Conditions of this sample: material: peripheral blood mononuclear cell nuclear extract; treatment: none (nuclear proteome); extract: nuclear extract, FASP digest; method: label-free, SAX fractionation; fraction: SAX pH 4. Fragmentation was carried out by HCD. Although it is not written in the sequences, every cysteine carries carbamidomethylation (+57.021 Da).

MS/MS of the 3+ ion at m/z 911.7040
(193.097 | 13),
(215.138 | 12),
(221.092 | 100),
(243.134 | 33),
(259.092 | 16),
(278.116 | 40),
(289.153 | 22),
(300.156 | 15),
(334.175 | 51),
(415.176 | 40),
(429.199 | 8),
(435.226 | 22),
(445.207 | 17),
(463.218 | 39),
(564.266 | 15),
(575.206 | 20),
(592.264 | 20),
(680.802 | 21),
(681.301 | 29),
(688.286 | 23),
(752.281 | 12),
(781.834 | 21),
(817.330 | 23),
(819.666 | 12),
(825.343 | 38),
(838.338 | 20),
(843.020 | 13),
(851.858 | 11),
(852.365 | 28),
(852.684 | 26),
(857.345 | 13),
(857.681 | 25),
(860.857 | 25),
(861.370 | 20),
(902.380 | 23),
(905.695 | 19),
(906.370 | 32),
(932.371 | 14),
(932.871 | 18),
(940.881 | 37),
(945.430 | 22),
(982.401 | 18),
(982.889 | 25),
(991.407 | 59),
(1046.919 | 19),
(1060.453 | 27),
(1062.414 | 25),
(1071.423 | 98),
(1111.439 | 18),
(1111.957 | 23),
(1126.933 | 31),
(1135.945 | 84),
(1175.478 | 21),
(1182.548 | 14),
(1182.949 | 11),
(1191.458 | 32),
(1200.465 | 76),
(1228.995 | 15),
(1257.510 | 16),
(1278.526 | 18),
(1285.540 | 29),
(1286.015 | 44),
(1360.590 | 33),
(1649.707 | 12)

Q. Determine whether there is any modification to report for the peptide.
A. No, none.

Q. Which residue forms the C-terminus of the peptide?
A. Cysteine, i.e. C.

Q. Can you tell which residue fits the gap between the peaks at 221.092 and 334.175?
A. Peak-to-peak difference 113.083; matches leucine or isoleucine (L/I), residue mass 113.084.

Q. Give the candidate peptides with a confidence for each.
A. {"YGLEECTCASSDGKDDKELCHVC": 0.99}

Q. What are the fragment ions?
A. a2 = 193.097; int(LE-CO) = 215.138; b2 = 221.092; int(LE) = 243.134; int(EE) = 259.092; y2 = 278.116; int(GLE) = 300.156; b3 = 334.175; y3 = 415.176; int(GLEE) = 429.199; a4 = 435.226; b4-H2O = 445.207; b4 = 463.218; a5 = 564.266; y4 = 575.206; b5 = 592.264; y11^2 = 680.802; y11^2 isotope = 681.301; y5 = 688.286; b6 = 752.281; y13^2 = 781.834; y6 = 817.330; y14^2 = 825.343; y21^3 = 838.338; y15-H2O^2 = 851.858; y15-NH3^2 = 852.365; y22^3 = 857.345; y22^3 isotope = 857.681; y15^2 = 860.857; p-H2O^3 = 905.695; y16-NH3^2 = 932.371; y16-NH3^2 isotope = 932.871; y16^2 = 940.881; y7 = 945.430; y17-H2O^2 = 982.401; y17-NH3^2 = 982.889; y17^2 = 991.407; y8 = 1060.453; y18-H2O^2 = 1062.414; y18^2 = 1071.423; y19-H2O^2 = 1126.933; y19^2 = 1135.945; y9 = 1175.478; y20-H2O^2 = 1191.458; y20^2 = 1200.465; y11 = 1360.590; y14 = 1649.707